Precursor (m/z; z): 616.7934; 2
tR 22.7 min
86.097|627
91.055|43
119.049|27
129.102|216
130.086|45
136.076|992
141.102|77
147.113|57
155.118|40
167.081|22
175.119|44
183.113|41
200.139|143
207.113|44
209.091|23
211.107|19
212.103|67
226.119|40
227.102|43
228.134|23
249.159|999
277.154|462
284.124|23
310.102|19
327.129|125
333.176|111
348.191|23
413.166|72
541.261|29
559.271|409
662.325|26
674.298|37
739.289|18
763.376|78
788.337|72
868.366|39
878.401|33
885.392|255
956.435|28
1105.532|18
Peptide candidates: {"IYAPNDPEGEK": 0.99}
Molecular formula: C54H81N13O20
Precursor error: +0.1 ppm
Share of listed intensity explained: 86%
Bonds covered: 7 of 10
Source protein: DNA-directed RNA polymerase subunit beta (rpoB, A0A0B6AKT8)
Organism: Priestia megaterium
Neutral mass: 1231.572 Da
Peak identities: 86.097 is imm. L/I; 129.102 is y1-H2O+; 130.086 is y1-NH3+; 136.076 is imm. Y; 147.113 is y1+; 209.091 is internal PE-H2O; 212.103 is internal PN; 227.102 is internal PE; 249.159 is a2+; 277.154 is b2+; 284.124 is internal PEG; 327.129 is internal PND; 333.176 is y3+; 348.191 is b3+; 413.166 is internal PEGE; 541.261 is y5-H2O+; 559.271 is y5+; 674.298 is y6+; 788.337 is y7+; 868.366 is y8-NH3+; 885.392 is y8+; 956.435 is y9+

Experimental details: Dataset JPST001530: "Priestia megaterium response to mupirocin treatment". Taxon: Priestia megaterium NBRC 15308 = ATCC 14581. The sample: strain: NBRC 15308 (ATCC 14581). Proteolysis: trypsin. MS/MS acquired on Q Exactive.